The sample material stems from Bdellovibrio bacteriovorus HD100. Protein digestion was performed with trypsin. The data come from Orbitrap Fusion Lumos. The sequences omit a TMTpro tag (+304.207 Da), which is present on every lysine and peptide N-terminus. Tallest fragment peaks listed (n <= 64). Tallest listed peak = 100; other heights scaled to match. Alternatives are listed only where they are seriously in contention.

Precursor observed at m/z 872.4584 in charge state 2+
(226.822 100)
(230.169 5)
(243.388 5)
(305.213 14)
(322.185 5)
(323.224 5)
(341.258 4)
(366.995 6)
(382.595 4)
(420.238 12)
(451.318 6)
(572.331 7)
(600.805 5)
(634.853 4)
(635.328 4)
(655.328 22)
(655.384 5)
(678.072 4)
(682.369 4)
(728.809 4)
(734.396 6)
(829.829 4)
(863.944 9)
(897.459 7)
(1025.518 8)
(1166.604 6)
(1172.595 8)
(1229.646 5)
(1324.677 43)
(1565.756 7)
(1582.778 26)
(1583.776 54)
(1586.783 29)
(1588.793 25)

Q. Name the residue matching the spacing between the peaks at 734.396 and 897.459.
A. Peak-to-peak difference 163.063; matches tyrosine (Y), residue mass 163.063.

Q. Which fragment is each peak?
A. y2 +FR 322.185; y4 +HI 572.331; y9 1166.604; y11 +GT 1324.677; b1 +D 420.238; b4 +GTG 635.328; b5 +V 734.396; b6 +Y 897.459; b7 +Q 1025.518; b8 +F 1172.595; b9(2+) +H 655.328; precursor-17(2+) 863.944; cleaved tag 305.213

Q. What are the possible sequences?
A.
- DGTGVYQFHIFR - firm, 99%